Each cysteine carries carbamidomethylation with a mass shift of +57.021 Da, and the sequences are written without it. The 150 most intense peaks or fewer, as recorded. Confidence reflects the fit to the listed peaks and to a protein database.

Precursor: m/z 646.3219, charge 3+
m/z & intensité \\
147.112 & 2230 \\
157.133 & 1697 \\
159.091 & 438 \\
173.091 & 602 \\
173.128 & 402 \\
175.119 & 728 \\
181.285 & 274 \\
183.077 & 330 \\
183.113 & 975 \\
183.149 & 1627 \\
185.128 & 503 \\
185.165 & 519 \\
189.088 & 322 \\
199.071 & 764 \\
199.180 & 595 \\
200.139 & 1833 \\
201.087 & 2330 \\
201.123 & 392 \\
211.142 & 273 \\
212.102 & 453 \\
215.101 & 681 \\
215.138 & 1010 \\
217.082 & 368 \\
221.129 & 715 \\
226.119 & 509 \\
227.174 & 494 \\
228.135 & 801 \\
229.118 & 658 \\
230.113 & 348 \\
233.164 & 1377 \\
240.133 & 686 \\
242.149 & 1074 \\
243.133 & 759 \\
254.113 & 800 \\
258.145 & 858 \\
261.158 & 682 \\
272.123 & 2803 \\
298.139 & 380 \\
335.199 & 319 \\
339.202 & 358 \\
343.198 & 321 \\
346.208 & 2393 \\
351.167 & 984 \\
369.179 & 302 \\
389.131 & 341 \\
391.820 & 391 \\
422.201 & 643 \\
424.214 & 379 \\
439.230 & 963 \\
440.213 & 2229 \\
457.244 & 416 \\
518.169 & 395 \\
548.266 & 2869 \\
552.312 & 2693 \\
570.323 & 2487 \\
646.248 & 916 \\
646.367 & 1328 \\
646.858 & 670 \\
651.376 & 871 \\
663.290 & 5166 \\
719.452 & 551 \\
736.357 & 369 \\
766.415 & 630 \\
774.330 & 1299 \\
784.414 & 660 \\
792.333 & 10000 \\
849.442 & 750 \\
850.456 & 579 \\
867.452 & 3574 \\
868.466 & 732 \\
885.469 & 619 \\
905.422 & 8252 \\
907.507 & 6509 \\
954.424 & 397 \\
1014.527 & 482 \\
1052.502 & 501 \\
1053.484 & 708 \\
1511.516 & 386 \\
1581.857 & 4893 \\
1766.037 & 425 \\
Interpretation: QVGTALVDTFLEDSDAQK
How sure: firm
Competing matches: n/a
Chemical formula: C83H133N21O32; Precursor error: +0.7 ppm; Matched intensity: 61%; Bonds covered: 11 of 17; Protein match: Small-subunit processome (CELE_F27C1.6, P91280); Observed mass: 1935.944 Da
Peak annotations: 147.112 is y1 | 157.133 is internal-AL-CO | 173.091 is internal-TA | 185.128 is internal-AL | 189.088 is internal-DT-CO | 199.071 is internal-DT-H2O | 200.139 is a2 | 212.102 is internal-GTA-H2O | 215.101 is internal-VD | 215.138 is internal-LE-CO | 217.082 is internal-DT | 228.135 is b2 | 230.113 is internal-GTA | 233.164 is internal-FL-CO | 243.133 is internal-LE | 258.145 is y2-NH3 | 261.158 is internal-FL | 343.198 is internal-GTAL | 346.208 is y3 | 369.179 is b4-NH3 | 389.131 is internal-DSDA | 439.230 is b5-H2O | 440.213 is b5-NH3 | 457.244 is b5 | 548.266 is y5 | 552.312 is b6-H2O | 570.323 is b6 | 651.376 is b7-H2O | 663.290 is y6 | 766.415 is b8-H2O | 774.330 is y7-H2O | 784.414 is b8 | 792.333 is y7 | 867.452 is b9-H2O | 885.469 is b9 | 905.422 is y8 | 1014.527 is b10-H2O | 1052.502 is y9

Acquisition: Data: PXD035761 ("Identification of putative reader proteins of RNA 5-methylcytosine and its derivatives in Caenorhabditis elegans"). Sample: Caenorhabditis elegans. Enzyme used for proteolysis: trypsin. Run on Q Exactive. Charge deconvolution was applied to those fragments whose charge was readable.